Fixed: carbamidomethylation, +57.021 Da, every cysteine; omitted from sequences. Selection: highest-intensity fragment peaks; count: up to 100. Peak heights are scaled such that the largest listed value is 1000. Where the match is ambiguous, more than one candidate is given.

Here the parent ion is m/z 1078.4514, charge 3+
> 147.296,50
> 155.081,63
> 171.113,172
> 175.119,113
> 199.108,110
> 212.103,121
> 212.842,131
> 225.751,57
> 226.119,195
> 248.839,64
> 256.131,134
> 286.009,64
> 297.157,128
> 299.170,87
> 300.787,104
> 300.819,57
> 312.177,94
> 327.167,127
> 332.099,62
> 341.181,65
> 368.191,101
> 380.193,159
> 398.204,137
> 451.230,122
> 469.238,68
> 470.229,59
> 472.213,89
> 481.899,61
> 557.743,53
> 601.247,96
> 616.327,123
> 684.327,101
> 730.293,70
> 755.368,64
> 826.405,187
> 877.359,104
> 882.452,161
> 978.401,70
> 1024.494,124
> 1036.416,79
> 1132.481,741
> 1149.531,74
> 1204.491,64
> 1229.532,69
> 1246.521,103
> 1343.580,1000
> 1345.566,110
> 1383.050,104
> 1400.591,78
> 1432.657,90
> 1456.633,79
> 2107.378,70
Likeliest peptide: TPGAAASGAAASSNDGNCGCLPNPGTFEECHR
Confidence in the match: secure
Modified residues: only the fixed ones
Chemical formula: C128H197N43O50S3
Calculated monoisotopic mass: 3232.3357 Da
Mass error: -1.0 ppm
Explained intensity: 75%
Bond coverage: 20 of 31
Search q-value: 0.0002
Fragment assignments:
155.081 internal PG
171.113 a_2
175.119 y_1
199.108 b_2
212.103 internal PN
226.119 internal PGA
256.131 b_3
297.157 internal PGAA
299.170 a_4
312.177 y_2
327.167 b_4
332.099 internal GNC
368.191 internal PGAAA
380.193 b_5-H2O
398.204 b_5
451.230 b_6-H2O
469.238 b_6
472.213 y_3
557.743 y_9-H2O^2+
601.247 y_4
684.327 b_9
730.293 y_5
755.368 b_10
826.405 b_11
877.359 y_6
978.401 y_7
1132.481 y_9
1204.491 y_21^2+
1229.532 b_15
1246.521 y_10
1343.580 y_11
1383.050 y_26^2+
1400.591 b_17

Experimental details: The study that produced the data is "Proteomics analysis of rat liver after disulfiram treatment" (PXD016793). Species sampled: Rattus norvegicus. Recorded for this sample: strain: Sprague-Dawley; material: liver; treatment: none (standard diet alone); dose: 0 mg/kg body weight; medium: standard diet; time: 12 weeks. Proteins were digested with trypsin. Run on Q Exactive, fragmented with HCD.